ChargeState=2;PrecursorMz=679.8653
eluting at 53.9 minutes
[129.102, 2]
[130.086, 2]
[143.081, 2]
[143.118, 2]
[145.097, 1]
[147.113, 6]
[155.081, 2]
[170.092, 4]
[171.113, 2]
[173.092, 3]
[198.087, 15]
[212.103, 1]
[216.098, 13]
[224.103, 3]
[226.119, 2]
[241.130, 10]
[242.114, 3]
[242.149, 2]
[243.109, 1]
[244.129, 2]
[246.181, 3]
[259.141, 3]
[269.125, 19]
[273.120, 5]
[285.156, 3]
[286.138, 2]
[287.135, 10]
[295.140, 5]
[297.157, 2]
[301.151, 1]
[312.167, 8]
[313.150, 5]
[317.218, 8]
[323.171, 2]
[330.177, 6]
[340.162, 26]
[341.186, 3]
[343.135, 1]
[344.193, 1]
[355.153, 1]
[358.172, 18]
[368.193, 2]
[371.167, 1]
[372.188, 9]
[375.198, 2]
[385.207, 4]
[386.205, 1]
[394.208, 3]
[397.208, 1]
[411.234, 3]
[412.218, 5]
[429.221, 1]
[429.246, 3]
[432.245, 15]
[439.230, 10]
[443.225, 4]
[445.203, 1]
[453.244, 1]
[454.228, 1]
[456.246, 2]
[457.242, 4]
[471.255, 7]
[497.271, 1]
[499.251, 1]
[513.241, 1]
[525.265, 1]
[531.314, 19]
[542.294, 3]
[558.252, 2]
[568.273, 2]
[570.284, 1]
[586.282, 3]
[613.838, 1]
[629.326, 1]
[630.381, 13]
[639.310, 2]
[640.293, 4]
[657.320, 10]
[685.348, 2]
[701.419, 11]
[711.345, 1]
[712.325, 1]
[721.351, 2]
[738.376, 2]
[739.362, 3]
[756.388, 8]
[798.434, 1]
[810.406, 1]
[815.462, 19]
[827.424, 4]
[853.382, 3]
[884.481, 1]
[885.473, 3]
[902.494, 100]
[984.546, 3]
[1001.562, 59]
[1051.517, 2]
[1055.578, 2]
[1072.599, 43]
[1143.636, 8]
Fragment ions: y1 +K = 147.113 | y2 +V = 246.181 | y3 +A = 317.218 | y4 +D = 432.245 | y5 +V = 531.314 | y6 +V = 630.381 | y7 +A = 701.419 | y8 +N = 815.462 | y9 +S = 902.494 | y10 +V = 1001.562 | y11 +A = 1072.599 | y12 +A = 1143.636 | b3 +GGT = 216.098 | b4 +A = 287.135 | b5 +A = 358.172 | b6 +V = 457.242 | y1-H2O = 129.102 | y1-NH3 = 130.086 | y8-NH3 = 798.434 | y9-H2O = 884.481 | y9-NH3 = 885.473 | y11-NH3 = 1055.578 | y13-H2O^2 = 613.838 | b3-H2O = 198.087 | b4-H2O = 269.125 | b5-H2O = 340.162 | b6-H2O = 439.230 | b9-H2O = 711.345 | b9-NH3 = 712.325 | b10-H2O = 810.406 | a4 = 259.141 | a5 = 330.177 | a6 = 429.246 | int(AA) = 143.081 | int(AV-CO) = 143.118 | int(TA-CO) = 145.097 | int(TA-H2O) = 155.081 | int(AV) = 171.113 | int(TA) = 173.092 | int(TAA-H2O) = 226.119 | int(AAV) = 242.149 | int(TAA) = 244.129 | int(SNA) = 273.120 | int(NAV) = 285.156 | int(VDA) = 286.138 | int(VSN) = 301.151 | int(AVSN) = 372.188 | int(AVVD) = 385.207
Likeliest peptide: GGTAAVSNAVVDAVK
Confidence: 0.99
Mods: none
Calculated monoisotopic mass: 1357.7201 Da
Precursor error: -3.0 ppm
Cleavages seen: 12 of 14
Observed mass: 1357.716 Da
Cleavage: one end was not made by the enzyme

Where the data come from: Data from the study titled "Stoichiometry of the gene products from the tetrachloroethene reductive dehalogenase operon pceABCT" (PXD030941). Protease used: trypsin. Data acquired on Orbitrap Exploris 480.